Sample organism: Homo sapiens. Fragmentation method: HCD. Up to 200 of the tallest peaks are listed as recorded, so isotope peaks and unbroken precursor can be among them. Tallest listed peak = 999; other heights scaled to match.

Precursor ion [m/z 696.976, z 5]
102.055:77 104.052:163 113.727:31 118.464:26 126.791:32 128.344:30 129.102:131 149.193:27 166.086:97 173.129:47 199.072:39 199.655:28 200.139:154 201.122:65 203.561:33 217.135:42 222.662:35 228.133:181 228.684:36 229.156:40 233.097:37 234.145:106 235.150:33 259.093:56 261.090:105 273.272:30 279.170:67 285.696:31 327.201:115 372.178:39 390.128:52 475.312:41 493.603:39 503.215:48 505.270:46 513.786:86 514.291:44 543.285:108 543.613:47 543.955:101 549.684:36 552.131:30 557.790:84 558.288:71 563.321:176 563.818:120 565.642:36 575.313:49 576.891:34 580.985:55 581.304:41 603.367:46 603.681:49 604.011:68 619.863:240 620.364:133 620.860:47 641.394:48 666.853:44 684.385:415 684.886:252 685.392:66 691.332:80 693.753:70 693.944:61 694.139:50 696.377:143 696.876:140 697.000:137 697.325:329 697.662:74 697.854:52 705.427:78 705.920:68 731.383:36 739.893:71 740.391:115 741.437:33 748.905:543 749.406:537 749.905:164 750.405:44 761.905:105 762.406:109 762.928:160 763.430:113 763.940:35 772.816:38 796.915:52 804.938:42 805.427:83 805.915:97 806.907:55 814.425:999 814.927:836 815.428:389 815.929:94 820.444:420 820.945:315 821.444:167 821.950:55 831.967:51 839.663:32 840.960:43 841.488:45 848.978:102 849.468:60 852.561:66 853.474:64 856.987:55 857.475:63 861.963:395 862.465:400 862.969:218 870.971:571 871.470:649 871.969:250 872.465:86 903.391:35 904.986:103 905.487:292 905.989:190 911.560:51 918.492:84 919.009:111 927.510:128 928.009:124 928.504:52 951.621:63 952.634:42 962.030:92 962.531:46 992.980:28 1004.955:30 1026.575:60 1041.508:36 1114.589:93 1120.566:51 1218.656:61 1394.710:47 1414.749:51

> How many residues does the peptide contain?
It has 31 residues.

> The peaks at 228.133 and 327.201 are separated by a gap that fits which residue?
They sit 99.068 apart, and that matches valine (V) (residue mass 99.068).

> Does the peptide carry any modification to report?
No modifications to list.

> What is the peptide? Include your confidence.
NLVGKKVLVTVEEDDTIMEELVDNHGKKIKS
Confidence in the match: confident

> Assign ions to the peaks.
102.055,imm. E
104.052,imm. M
173.129,internal VT-CO
200.139,a2
201.122,internal VT
228.133,b2
229.156,y4-H2O++
233.097,internal ME-CO
234.145,y2
235.150,y2 iso1
259.093,internal EE
261.090,internal ME
327.201,b3
372.178,internal EEL
503.215,internal IMEE
505.270,y9-NH3++
513.786,y9++
514.291,y9++ iso1
543.285,y14+++
563.321,y10++
563.818,y10++ iso1
580.985,b16+++
619.863,y11++
620.364,y11++ iso1
620.860,y11++ iso2
684.385,y12++
684.886,y12++ iso1
685.392,y12++ iso2
705.427,b13++
739.893,y13-H2O++
740.391,y13-NH3++
748.905,y13++
749.406,y13++ iso1
749.905,y13++ iso2
750.405,y13++ iso3
762.928,b14++
763.430,b14++ iso1
805.427,y14-H2O++
805.915,y14-NH3++
814.425,y14++
814.927,y14++ iso1
815.428,y14++ iso2
815.929,y14++ iso3
820.444,b15++
820.945,b15++ iso1
821.444,b15++ iso2
821.950,b15++ iso3
852.561,b8
861.963,b16-H2O++
862.465,b16-H2O++ iso1
862.969,b16-H2O++ iso2
870.971,b16++
871.470,b16++ iso1
871.969,b16++ iso2
872.465,b16++ iso3
919.009,b17-NH3++
927.510,b17++
928.009,b17++ iso1
928.504,b17++ iso2
951.621,b9
1026.575,y9

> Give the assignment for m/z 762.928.
The signal at m/z 762.928 corresponds to b14++, namely the first 14 residues (NLVGKKVLVTVEED), charge 2+.

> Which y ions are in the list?
y2, y9, y10, y11, y12, y13 and y14.

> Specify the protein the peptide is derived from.
N-acetylneuraminate-9-phosphate synthase (NANS, Q9NR45), residues 329 to 359.

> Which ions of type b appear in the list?
b2, b3, b8, b9, b13, b14, b15, b16 and b17.